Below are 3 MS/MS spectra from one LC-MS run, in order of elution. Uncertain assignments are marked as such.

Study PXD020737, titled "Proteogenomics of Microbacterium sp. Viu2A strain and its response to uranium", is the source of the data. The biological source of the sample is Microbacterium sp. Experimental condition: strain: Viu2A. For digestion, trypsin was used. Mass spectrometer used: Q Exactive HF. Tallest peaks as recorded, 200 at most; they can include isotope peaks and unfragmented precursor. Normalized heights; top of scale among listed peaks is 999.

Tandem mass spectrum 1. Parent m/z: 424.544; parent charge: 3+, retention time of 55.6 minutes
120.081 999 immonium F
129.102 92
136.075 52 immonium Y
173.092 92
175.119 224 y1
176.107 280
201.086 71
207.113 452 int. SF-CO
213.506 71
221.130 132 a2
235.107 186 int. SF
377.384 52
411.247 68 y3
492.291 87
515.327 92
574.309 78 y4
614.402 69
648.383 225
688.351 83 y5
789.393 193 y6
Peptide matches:
1) FTSFTNYVHR: 99%
Explained intensity: 69%
Order not shown by the fragments: F1-F4, V8-H9

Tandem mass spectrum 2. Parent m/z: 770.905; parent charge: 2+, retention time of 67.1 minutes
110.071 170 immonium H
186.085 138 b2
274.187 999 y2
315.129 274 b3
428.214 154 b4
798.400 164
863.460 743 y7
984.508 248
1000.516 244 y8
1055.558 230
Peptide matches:
1) ANEILHPYTLDVR: 90%
Explained intensity: 81%
Order not shown by the fragments: A1-N2, P7-D11, V12-R13

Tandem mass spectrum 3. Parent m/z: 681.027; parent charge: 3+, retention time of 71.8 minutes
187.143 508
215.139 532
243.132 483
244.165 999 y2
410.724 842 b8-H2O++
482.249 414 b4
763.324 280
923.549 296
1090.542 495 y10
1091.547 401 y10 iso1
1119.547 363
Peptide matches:
1) RSTHVGLSLPDDTAYALPK: 60%
2) none of these: 40%